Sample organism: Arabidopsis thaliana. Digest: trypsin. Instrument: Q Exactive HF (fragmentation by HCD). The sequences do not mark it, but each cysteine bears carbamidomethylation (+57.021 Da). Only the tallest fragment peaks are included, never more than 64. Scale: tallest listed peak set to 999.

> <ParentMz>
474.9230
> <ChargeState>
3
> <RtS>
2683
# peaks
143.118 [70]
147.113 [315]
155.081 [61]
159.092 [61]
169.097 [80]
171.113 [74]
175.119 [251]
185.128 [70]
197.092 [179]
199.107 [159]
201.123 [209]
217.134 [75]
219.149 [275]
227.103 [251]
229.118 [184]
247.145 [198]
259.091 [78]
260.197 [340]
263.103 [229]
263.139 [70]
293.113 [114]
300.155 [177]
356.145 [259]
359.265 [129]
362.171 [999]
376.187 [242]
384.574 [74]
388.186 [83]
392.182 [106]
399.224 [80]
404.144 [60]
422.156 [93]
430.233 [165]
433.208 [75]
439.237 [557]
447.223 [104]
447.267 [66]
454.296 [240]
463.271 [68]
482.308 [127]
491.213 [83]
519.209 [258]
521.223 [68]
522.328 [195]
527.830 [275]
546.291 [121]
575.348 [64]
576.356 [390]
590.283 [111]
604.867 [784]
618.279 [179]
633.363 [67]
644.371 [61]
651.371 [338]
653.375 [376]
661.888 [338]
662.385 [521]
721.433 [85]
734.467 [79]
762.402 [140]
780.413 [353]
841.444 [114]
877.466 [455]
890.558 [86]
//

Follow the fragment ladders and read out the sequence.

A precursor at m/z 474.9230 with charge 3+ means a neutral mass of 1421.747 Da.

y series, reading in from the C-terminus, initial value water plus a proton (19.018):
y1 147.113: +128.095 = K
y2 260.197: +113.084 = L/I
y3 359.265: +99.068 = V
y4 522.328: +163.063 = Y
y5 651.371: +129.043 = E
y6 780.413: +129.042 = E
y7 877.466: +97.053 = P
From the last y ion to the intact peptide (MH+): 545.29 = an unassigned stretch

b series from the N-terminal end, starting value H+ (1.007):
b2 247.145: +246.138 = maybe F + V; order not shown
b3 362.171: +115.026 = D
b5 546.291: +184.120 = maybe A + L/I; order not shown

The steps fix [246.138 Da]D[184.120 Da]PEEYVLK, where a mass stands for residues that they leave open. I and L are not distinguished.

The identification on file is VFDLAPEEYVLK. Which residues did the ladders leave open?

246.138 = VF (calculated 246.137)
184.120 = LA (calculated 184.121)
Peptide mass: 1421.744 Da (calculated).

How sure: 99%
Annotated peaks: 147.113 is y1, 219.149 is a2, 247.145 is b2, 260.197 is y2, 300.155 is int(DLA), 356.145 is int(PEE), 359.265 is y3, 362.171 is b3, 376.187 is int(FDL), 392.182 is int(EYV), 404.144 is int(EEY-H2O), 422.156 is int(EEY), 430.233 is y7-H2O++, 439.237 is y7++, 447.223 is int(FDLA), 519.209 is int(PEEY), 521.223 is int(EEYV), 522.328 is y4, 546.291 is b5, 618.279 is int(PEEYV), 633.363 is y5-H2O, 651.371 is y5, 762.402 is y6-H2O, 780.413 is y6, 877.466 is y7